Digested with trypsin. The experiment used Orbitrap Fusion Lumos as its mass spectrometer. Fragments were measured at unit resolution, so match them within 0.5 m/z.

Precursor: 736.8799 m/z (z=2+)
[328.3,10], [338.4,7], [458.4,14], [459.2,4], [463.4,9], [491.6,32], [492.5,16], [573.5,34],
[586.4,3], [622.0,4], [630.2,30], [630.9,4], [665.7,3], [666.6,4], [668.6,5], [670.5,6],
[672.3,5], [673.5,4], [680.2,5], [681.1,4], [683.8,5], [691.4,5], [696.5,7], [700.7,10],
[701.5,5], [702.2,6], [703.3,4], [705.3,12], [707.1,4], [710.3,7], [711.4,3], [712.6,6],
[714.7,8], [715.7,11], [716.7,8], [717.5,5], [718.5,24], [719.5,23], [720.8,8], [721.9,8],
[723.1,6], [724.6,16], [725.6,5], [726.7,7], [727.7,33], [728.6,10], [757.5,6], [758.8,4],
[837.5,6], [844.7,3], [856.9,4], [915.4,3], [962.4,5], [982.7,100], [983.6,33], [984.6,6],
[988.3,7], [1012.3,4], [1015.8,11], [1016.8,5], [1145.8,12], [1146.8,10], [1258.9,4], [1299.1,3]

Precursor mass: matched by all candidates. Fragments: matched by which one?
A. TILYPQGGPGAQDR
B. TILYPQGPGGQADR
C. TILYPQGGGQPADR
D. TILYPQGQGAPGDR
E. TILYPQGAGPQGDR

Option C. Count of matched b and y ions: 12 for A, 12 for B, 14 for C, 11 for D and 12 for E.

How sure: 0.99
Fragment ions:
mz,ion
458.4,y4
586.4,y5
700.7,y7
757.5,y8
982.7,y10
1145.8,y11
573.5,y11^2
1258.9,y12
630.2,y12^2
328.3,b3
491.6,b4
1015.8,b10
463.4,a4
727.7,precursor-H2O^2
459.2,y4 M+1
701.5,y7 M+1
983.6,y10 M+1
1016.8,b10 M+1
1146.8,y11 M+1